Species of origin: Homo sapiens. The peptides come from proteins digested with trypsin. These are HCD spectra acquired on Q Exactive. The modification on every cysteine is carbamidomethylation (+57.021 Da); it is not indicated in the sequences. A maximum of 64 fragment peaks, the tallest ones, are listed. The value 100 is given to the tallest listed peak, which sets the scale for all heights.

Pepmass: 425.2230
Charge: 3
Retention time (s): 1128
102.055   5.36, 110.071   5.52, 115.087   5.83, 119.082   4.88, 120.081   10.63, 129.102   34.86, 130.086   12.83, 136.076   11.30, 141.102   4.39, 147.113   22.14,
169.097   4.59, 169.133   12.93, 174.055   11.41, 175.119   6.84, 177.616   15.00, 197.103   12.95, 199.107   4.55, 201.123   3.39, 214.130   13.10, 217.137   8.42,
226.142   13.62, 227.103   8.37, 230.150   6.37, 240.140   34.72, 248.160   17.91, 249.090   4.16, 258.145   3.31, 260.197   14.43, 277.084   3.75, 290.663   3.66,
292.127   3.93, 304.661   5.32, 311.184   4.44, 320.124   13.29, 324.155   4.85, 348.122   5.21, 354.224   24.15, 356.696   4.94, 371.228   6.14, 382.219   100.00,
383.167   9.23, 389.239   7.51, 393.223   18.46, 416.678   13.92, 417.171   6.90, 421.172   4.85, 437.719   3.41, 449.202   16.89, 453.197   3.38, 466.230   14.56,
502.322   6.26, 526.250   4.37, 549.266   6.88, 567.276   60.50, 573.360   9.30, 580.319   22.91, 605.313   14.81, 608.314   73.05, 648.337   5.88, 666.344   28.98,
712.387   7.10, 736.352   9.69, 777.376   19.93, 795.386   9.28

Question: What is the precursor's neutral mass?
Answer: Applying (m/z − 1.00728) × 3 yields 1272.647 Da.

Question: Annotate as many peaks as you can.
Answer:
102.055,imm E
129.102,y1-H2O
130.086,y1-NH3
141.102,internal PA-CO
147.113,y1
169.097,internal PA
197.103,b2-NH3
199.107,internal PE-CO
201.123,internal VT
214.130,b2
227.103,internal PE
230.150,y2-H2O
240.140,b5(2+)
248.160,y2
292.127,internal TW[+31.9898]-CO
304.661,b6(2+)
311.184,b3
320.124,internal TW[+31.9898]
354.224,a4
382.219,b4
421.172,internal TW[+31.9898]T
437.719,y7-H2O(2+)
449.202,y3-NH3
466.230,y3
549.266,y4-H2O
567.276,y4
580.319,a6
608.314,b6
648.337,y5-H2O
666.344,y5
777.376,y6-H2O
795.386,y6

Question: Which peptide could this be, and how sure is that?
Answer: GRPAPEVTW[+31.9898]TK 90%

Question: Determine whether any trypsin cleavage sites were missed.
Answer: No, none.

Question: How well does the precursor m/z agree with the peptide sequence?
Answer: Compared with the calculated m/z (425.2227), the error amounts to +0.7 ppm.

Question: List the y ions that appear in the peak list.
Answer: y1, y2, y3, y4, y5 and y6.

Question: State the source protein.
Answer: Titin (TTN, Q8WZ42), residues 21729 to 21739.